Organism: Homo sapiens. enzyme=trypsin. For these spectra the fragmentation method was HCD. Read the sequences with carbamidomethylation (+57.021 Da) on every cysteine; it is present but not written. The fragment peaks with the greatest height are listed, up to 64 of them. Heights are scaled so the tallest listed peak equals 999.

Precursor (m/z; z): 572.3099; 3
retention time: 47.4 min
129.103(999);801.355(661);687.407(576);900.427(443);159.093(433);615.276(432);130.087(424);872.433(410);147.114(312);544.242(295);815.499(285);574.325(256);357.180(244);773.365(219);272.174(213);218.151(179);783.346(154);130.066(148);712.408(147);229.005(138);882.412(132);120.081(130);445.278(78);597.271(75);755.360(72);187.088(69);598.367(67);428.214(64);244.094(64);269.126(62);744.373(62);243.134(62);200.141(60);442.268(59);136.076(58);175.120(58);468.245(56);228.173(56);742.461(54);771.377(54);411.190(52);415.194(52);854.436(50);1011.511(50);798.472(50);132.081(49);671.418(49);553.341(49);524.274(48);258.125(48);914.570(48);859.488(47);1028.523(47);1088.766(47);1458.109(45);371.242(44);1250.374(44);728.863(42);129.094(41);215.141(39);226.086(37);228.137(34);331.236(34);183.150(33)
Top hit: EREEAWVKIENLAK
P(correct): 0.99
Modified residues: none
Chemical formula: C76H123N21O24
Theoretical neutral mass: 1713.9050 Da
Explained intensity: 78%
Precursor neutral mass: 1713.908 Da
Labelled peaks: 147.114 [y1]; 218.151 [y2]; 331.236 [y3]; 445.278 [y4]; 574.325 [y5]; 687.407 [y6]; 815.499 [y7]; 914.570 [y8]; 415.194 [b3]; 544.242 [b4]; 615.276 [b5]; 801.355 [b6]; 900.427 [b7]; 1028.523 [b8]; 129.103 [y1-H2O]; 130.087 [y1-NH3]; 200.141 [y2-H2O]; 798.472 [y7-NH3]; 269.126 [b2-NH3]; 597.271 [b5-H2O]; 783.346 [b6-H2O]; 882.412 [b7-H2O]; 773.365 [a6]; 872.433 [a7]; 215.141 [IE-CO internal]; 228.137 [NL internal]; 228.173 [VK internal]; 243.134 [IE internal]; 244.094 [EN internal]; 258.125 [AW internal]; 357.180 [IEN internal]; 428.214 [ENLA internal]; 159.093 [immonium W]